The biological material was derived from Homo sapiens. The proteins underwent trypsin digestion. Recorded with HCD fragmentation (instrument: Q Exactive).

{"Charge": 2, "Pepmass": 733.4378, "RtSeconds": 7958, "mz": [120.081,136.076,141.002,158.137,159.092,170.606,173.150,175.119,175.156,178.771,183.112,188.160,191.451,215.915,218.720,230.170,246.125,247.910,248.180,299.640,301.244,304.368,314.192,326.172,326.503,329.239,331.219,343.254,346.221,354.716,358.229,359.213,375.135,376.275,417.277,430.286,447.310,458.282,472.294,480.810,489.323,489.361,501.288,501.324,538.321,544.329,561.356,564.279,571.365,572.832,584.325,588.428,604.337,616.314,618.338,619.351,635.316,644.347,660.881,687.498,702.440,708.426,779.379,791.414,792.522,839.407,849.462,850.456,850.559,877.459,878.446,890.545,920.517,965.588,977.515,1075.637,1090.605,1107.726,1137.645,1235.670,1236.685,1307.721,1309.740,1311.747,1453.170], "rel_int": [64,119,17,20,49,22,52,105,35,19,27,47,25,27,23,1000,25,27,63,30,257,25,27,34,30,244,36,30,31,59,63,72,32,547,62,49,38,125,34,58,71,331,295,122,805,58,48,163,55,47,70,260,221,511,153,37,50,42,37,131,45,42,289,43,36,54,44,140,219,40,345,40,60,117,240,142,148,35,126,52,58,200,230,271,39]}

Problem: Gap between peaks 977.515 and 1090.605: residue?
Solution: They sit 113.090 apart, and that matches leucine or isoleucine (L/I) (residue mass 113.084).

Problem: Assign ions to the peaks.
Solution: y1 (376.275); y2 (489.361); y3 (588.428); y4 (687.498); y5 (850.559); y6 (965.588); y8 (1137.645); b1 (329.239); b3 (501.288); b4 (616.314); b5 (779.379); b6 (878.446); b7 (977.515); b8 (1090.605); a1 (301.244); a6 (850.456); imm. Y (136.076); cleaved tag (230.170)

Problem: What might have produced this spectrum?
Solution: [TMT6plex]-VGDDYVVLK[TMT6plex]
Estimated confidence: 99%